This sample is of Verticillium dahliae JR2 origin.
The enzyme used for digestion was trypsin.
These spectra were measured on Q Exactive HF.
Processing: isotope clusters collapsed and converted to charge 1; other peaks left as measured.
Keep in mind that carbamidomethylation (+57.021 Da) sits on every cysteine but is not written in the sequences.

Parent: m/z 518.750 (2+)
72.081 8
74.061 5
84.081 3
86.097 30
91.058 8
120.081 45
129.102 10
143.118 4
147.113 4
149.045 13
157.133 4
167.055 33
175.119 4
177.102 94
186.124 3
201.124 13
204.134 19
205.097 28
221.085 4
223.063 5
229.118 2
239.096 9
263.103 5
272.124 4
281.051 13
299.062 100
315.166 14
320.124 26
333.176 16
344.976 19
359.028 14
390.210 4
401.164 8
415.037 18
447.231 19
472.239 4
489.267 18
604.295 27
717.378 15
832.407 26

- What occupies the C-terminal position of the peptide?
  Residue: lysine (K).

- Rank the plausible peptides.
  GFDIDGVEGK (confidence 0.99)

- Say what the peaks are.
  immonium V = 72.081; immonium K-NH3 = 84.081; immonium L/I = 86.097; immonium F = 120.081; y1-H2O = 129.102; y1 = 147.113; a2 = 177.102; y2-H2O = 186.124; internal DI-CO = 201.124; y2 = 204.134; b2 = 205.097; internal DI = 229.118; internal FD = 263.103; internal DGV = 272.124; y3-H2O = 315.166; b3 = 320.124; y3 = 333.176; internal DIDG = 401.164; y5-NH3 = 472.239; y5 = 489.267; y6 = 604.295; y7 = 717.378; y8 = 832.407

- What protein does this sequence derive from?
  Phosphotransferase (BJF96_g1963, A0AA44WN95), residues 178 to 187 (shared; other genes: 1).

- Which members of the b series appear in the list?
  b2 and b3.